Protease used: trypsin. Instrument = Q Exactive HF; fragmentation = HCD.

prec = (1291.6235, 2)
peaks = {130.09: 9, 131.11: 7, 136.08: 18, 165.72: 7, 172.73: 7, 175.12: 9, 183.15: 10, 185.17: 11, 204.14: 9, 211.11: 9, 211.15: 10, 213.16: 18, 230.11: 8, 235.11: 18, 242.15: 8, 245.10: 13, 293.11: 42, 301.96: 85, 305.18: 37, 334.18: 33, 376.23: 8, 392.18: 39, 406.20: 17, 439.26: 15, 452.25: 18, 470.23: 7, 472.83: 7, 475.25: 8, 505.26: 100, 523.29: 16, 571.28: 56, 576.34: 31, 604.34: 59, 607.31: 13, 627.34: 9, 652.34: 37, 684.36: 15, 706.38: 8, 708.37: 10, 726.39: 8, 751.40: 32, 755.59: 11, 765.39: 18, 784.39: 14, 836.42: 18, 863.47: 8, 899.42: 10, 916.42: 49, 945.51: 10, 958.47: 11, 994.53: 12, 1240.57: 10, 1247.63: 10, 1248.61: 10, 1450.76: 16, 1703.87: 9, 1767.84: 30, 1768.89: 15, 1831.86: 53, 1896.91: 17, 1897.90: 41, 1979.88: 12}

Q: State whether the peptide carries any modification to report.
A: Yes. Reportable: oxidation on M8 and oxidation on M12.

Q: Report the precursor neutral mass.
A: With 1.00728 as the proton mass, (m/z − 1.00728) × 2 = 2581.232 Da.

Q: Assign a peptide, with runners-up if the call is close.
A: VLYEVFPM(ox)SFLM(ox)EQAGGQAFTGK
Reliability: 99%

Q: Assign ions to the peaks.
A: y2 (204.14), y3 (305.18), y4 (452.25), y5 (523.29), y7 (708.37), y8 (765.39), y9 (836.42), y12 (1240.57), y17 (1831.86), y17 2+ (916.42), b2 (213.16), b3 (376.23), b4 (505.26), b5 (604.34), b6 (751.40), y1-NH3 (130.09), y17-CH4SO (1767.84), a2 (185.17), a5 (576.34), YEV internal (392.18), LYE internal (406.20), Imm-Y (136.08)